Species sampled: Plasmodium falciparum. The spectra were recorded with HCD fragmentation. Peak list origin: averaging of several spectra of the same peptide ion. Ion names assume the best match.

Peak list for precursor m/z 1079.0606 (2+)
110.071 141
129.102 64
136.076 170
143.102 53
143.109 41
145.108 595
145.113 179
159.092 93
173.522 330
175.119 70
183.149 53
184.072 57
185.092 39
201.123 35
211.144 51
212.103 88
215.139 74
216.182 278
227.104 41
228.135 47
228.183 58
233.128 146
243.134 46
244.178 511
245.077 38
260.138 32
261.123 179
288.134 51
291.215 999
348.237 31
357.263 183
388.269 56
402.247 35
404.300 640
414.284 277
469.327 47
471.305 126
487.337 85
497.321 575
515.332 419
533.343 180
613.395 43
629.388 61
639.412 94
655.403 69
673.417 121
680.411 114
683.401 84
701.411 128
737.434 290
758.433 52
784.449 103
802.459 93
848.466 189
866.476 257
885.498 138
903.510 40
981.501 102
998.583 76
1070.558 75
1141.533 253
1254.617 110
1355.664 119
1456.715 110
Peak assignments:
291.215: y1 +K(itraq4)
404.300: y2 +I
533.343: y3 +E
680.411: y4 +F
737.434: y5 +G
866.476: y6 +E
981.501: y7 +D
1141.533: y8 +C(cam)
1254.617: y9 +I
1355.664: y10 +T
1456.715: y11 +T
244.178: b1 +(itraq4)-V
357.263: b2 +I
414.284: b3 +G
515.332: b4 +T
701.411: b5 +W
802.459: b6 +T
903.510: b7 +T
848.466: y6-H2O
497.321: b4-H2O
683.401: b5-H2O
784.449: b6-H2O
885.498: b7-H2O
998.583: b8-H2O
216.182: a1
487.337: a4
673.417: a5
1070.558: precursor-NH3 2+
215.139: int. TI
243.134: int. EI
245.077: int. DE
260.138: int. TW-CO
288.134: int. TW
159.092: Imm-W
145.108: intact tag
What it could be:
* (itraq4)-VIGTWTTIC(cam)DEGFEIK(itraq4) (near certain, 99%)
Modified residues: an iTRAQ 4-plex tag on the N-terminus, carbamidomethylation on C9 and an iTRAQ 4-plex tag on K16 | Calculated mass: 2156.1067 Da | Intensity explained: 75% | Source protein: Dipeptidyl aminopeptidase 1 (DPAP1, Q8IIJ9) | Protein's organism: Plasmodium falciparum | Order taken from the database: none